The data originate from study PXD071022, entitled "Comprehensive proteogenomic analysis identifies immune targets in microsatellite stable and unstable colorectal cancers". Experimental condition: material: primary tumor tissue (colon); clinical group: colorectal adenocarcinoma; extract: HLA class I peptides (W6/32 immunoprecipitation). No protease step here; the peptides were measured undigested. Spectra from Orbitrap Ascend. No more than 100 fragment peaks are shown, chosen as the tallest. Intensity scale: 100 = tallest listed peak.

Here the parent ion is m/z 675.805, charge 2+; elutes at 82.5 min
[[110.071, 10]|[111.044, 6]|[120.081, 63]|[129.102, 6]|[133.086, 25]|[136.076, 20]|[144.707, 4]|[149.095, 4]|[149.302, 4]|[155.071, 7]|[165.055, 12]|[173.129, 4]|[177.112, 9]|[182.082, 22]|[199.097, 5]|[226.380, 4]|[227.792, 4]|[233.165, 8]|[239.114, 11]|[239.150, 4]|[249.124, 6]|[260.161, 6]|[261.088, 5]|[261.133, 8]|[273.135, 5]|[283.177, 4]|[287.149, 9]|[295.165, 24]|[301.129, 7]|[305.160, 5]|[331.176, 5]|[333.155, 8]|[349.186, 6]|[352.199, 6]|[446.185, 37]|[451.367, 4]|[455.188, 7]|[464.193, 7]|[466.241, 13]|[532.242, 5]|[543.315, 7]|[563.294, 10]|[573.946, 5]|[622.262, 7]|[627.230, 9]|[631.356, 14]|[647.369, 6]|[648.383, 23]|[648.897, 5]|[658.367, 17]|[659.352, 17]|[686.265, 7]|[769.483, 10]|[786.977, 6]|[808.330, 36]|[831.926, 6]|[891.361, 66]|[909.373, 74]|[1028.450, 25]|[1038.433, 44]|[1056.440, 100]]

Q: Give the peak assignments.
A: H immonium = 110.07 | F immonium = 120.08 | Y immonium = 136.08 | y1 = 182.08 | int TF = 249.12 | a2 = 273.14 | y2 = 295.17 | b2 = 301.13 | b3-18 = 446.19 | b8^2 = 455.19 | b3 = 464.19 | b5 = 622.26 | b7 = 808.33 | b8-18 = 891.36 | b8 = 909.37 | a9 = 1028.45 | b9-18 = 1038.43 | b9 = 1056.44

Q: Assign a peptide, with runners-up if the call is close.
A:
1) HYYGTGETFLY (99%)

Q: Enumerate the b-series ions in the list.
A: b2, b3, b5, b7, b8 and b9.